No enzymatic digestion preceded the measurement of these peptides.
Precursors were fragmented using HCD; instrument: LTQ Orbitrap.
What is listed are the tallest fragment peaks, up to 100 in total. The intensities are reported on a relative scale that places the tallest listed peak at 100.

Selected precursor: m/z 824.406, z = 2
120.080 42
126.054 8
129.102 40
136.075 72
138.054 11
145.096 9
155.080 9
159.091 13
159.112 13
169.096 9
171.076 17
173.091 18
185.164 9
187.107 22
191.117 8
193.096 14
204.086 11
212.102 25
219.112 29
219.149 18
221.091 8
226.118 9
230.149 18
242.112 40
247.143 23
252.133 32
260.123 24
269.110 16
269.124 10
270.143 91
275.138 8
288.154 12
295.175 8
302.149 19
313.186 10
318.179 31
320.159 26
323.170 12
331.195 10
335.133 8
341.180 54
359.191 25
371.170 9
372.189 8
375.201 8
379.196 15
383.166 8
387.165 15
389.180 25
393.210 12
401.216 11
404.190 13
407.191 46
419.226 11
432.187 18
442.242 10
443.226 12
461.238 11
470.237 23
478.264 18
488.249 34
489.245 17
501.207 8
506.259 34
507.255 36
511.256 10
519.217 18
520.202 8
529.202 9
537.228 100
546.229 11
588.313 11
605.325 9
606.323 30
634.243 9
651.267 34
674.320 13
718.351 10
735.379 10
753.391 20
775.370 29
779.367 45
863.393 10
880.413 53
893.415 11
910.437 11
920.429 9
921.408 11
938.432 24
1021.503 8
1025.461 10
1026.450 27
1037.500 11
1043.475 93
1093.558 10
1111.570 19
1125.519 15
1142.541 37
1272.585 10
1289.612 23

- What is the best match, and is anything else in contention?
  #1 VSTAFVYTKNPNGYS (very high, 99%)

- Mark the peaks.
  120.080 is imm. F, 136.075 is imm. Y, 145.096 is int(TA-CO), 155.080 is int(TA-H2O), 159.112 is a2+, 169.096 is b2-H2O+, 173.091 is int(TA), 187.107 is b2+, 191.117 is int(AF-CO), 193.096 is int(GY-CO), 212.102 is int(NP), 219.112 is int(AF), 219.149 is int(FV-CO), 221.091 is int(GY), 230.149 is int(TK), 242.112 is int(STA-H2O), 247.143 is int(FV), 260.123 is int(STA), 269.110 is y2+, 269.124 is int(PNG), 270.143 is b3-H2O+, 288.154 is b3+, 302.149 is int(TAF-H2O), 318.179 is int(AFV), 320.159 is int(TAF), 331.195 is a4+, 335.133 is int(NGY), 341.180 is b4-H2O+, 359.191 is b4+, 375.201 is int(YTK-H2O), 383.166 is int(NPNG), 393.210 is int(YTK), 407.191 is int(STAF), 419.226 is int(TAFV), 432.187 is int(PNGY), 478.264 is a5+, 488.249 is b5-H2O+, 506.259 is b5+, 507.255 is int(YTKN), 511.256 is int(FVYT), 519.217 is y5-H2O+, 520.202 is y5-NH3+, 537.228 is y5+, 605.325 is b6+, 634.243 is y6-NH3+, 651.267 is y6+, 779.367 is y7+, 863.393 is y8-NH3+, 880.413 is y8+, 1025.461 is y9-H2O+, 1026.450 is y9-NH3+, 1043.475 is y9+, 1093.558 is b10-H2O+, 1111.570 is b10+, 1125.519 is y10-NH3+, 1142.541 is y10+, 1272.585 is y11-NH3+, 1289.612 is y11+